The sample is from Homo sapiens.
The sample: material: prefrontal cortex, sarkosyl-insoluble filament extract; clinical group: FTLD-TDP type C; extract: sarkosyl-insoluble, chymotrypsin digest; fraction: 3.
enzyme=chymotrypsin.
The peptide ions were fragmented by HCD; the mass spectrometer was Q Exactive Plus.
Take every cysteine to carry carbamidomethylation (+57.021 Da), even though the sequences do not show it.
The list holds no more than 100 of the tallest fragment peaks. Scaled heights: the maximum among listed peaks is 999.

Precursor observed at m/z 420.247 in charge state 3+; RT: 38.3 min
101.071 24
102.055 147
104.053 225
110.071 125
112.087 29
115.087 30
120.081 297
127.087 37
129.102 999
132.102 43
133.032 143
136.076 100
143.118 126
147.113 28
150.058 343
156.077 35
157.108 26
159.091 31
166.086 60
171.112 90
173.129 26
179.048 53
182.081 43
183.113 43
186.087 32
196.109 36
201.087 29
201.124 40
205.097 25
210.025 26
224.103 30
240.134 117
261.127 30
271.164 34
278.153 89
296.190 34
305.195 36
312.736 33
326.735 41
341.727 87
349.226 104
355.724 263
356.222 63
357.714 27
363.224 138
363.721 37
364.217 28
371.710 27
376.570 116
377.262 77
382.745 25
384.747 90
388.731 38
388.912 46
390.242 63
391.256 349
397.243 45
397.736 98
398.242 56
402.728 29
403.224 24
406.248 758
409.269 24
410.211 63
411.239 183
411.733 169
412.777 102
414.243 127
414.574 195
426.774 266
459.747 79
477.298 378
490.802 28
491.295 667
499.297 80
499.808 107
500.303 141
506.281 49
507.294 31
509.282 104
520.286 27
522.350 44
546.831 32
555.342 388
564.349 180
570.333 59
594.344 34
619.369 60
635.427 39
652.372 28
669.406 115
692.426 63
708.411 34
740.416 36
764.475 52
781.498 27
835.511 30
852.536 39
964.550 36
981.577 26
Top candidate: RRIILEAEKM
P(correct): 0.99
Chemical formula: C54H99N17O15S
Cleavages seen: 6 of 9
Source protein: GTP-binding protein Rheb (RHEB, Q15382)
Position in protein: 161-170
Organism: Homo sapiens
Precursor neutral mass: 1257.719 Da
Residues the ladder does not order: none
Peak assignments: b8++ at 491.295, b9++ at 555.342, b6++ at 391.256, y1 at 150.058, b7++ at 426.774, M immonium at 104.053, p-NH3+++ at 414.574, E immonium at 102.055, p-H2O+++ at 414.243, y2 at 278.153, b6-NH3 at 764.475, b4-NH3 at 522.350, b5++ at 326.735, b7 at 852.536, b5-NH3 at 635.427, b8-NH3 at 964.550, b9-NH3++ at 546.831, y2-NH3 at 261.127, b7-NH3 at 835.511, R-NH3 immonium at 112.087, b6 at 781.498, b2++ at 157.108, b8 at 981.577, b6-NH3++ at 382.745, b3-NH3 at 409.269